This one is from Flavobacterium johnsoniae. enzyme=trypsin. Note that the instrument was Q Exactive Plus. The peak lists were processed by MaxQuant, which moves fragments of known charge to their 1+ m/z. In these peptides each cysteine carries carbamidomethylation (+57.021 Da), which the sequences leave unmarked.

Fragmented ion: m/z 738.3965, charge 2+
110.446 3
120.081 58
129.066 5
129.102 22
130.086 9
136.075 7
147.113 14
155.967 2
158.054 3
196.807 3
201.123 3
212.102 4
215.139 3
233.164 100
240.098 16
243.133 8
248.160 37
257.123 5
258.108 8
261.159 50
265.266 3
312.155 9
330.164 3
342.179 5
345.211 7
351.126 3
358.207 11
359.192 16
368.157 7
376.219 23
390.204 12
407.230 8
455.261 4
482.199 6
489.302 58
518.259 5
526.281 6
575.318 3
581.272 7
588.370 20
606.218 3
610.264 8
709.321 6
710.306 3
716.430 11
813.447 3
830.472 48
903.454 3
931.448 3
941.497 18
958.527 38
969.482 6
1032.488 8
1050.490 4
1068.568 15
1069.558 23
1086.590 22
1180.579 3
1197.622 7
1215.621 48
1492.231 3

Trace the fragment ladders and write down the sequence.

Since the precursor at m/z 738.3965 has charge 2+, its neutral mass is 1474.778 Da.

The y series goes from the C-terminus, and its starting value is water plus a proton (19.018):
y1 147.113: +128.095 = K
y2 248.160: +101.047 = T
y3 376.219: +128.059 = Q
y4 489.302: +113.083 = L/I
y5 588.370: +99.068 = V
y6 716.430: +128.060 = Q
y7 830.472: +114.042 = N
y8 958.527: +128.055 = Q
y9 1086.590: +128.063 = Q
y10 1215.621: +129.031 = E
Last y -> MH+ (whole peptide): 260.16 = a gap that could be F + L/I

b ions: N-terminus first, starting mass one proton (1.007):
b2 261.159: +260.152 = a gap that could be F + L/I
b3 390.204: +129.045 = E
b4 518.259: +128.055 = Q

Together the steps give [260.152]EQQNQVLQTK, with each open stretch written as its mass. L is written for L/I.

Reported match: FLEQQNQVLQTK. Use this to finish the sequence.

260.152 Da is FL, whose residues add up to 260.152.
Peptide mass: 1474.778 Da (calculated).

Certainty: very high, 99%
Ions assigned: F immonium at 120.081 | y1-H2O at 129.102 | y1-NH3 at 130.086 | y1 at 147.113 | LE-CO internal at 215.139 | a2 at 233.164 | EQ-H2O internal at 240.098 | LE internal at 243.133 | y2 at 248.160 | QQ internal at 257.123 | EQ internal at 258.108 | b2 at 261.159 | NQV internal at 342.179 | y3-H2O at 358.207 | y3-NH3 at 359.192 | y3 at 376.219 | b3 at 390.204 | y7-NH3++ at 407.230 | NQVL internal at 455.261 | y4 at 489.302 | b4 at 518.259 | y5 at 588.370 | y6 at 716.430 | y7-NH3 at 813.447 | y7 at 830.472 | y8-NH3 at 941.497 | y8 at 958.527 | b8-H2O at 969.482 | y9-NH3 at 1069.558 | y9 at 1086.590 | y10-H2O at 1197.622 | y10 at 1215.621